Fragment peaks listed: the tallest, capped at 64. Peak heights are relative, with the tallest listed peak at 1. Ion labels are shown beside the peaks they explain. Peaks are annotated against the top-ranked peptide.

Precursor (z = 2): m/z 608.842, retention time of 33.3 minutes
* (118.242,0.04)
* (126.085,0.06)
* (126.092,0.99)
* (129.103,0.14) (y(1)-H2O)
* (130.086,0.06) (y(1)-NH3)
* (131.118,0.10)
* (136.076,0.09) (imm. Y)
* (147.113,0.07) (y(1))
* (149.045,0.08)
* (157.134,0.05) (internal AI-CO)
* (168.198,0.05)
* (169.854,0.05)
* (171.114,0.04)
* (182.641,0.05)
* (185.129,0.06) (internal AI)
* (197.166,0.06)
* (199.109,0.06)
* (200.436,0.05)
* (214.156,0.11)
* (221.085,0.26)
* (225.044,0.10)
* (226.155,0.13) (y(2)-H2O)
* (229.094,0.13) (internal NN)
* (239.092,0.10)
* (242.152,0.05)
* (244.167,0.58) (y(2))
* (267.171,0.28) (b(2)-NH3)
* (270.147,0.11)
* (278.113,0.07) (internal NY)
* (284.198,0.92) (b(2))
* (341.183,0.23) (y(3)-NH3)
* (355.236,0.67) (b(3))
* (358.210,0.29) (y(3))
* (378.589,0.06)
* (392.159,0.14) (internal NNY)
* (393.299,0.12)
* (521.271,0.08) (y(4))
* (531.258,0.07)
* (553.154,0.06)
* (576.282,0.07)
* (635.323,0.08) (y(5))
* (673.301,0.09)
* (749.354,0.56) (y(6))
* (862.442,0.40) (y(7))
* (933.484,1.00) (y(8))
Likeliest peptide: (ac)-LKAINNYNPK
Confidence: near certain
Close rivals: none in contention
Modifications: acetylation on the N-terminus | Matched intensity: 68% | Cleavages seen: 8 of 9 | Measured neutral mass: 1215.669 Da

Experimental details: Organism(s): Homo sapiens. The digestion used trypsin. Fragmentation technique: HCD.